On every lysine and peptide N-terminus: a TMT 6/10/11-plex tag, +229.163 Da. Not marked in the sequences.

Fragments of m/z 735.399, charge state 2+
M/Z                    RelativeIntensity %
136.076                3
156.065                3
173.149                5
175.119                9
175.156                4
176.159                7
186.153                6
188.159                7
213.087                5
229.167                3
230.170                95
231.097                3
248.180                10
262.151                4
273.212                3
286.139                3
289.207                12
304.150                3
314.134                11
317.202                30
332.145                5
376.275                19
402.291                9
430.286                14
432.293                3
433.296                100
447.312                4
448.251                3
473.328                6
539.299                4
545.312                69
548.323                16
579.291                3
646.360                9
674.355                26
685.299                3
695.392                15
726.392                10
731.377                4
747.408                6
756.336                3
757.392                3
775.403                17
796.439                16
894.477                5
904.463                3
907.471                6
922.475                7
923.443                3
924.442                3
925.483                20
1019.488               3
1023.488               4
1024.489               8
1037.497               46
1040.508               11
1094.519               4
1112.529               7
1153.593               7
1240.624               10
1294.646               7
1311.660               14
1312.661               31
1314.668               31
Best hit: SLDETFDGK - almost certain
PTMs: only the fixed ones
Formula: C59[13C]8H106N12[15N]2O22
Share of listed intensity explained: 72%
Backbone bonds with an ion: 8 of 8
Stretches of unproven order: none
Identified fragments: 213.087: internal ET-H2O | 230.170: tag ion | 231.097: internal ET | 289.207: a1 | 317.202: b1 | 376.275: y1 | 402.291: a2 | 430.286: b2 | 433.296: y2 | 545.312: b3 | 548.323: y3 | 646.360: a4 | 674.355: b4 | 695.392: y4 | 726.392: prec-H2O++ | 747.408: a5 | 757.392: b5-H2O | 775.403: b5 | 796.439: y5 | 894.477: a6 | 904.463: b6-H2O | 907.471: y6-H2O | 922.475: b6 | 925.483: y6 | 1019.488: b7-H2O | 1023.488: y7-NH3 | 1037.497: b7 | 1040.508: y7 | 1094.519: b8 | 1153.593: y8

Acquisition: Sample organism: Drosophila melanogaster. Peptides were generated by digestion with trypsin. Data were collected with HCD fragmentation on Orbitrap Fusion.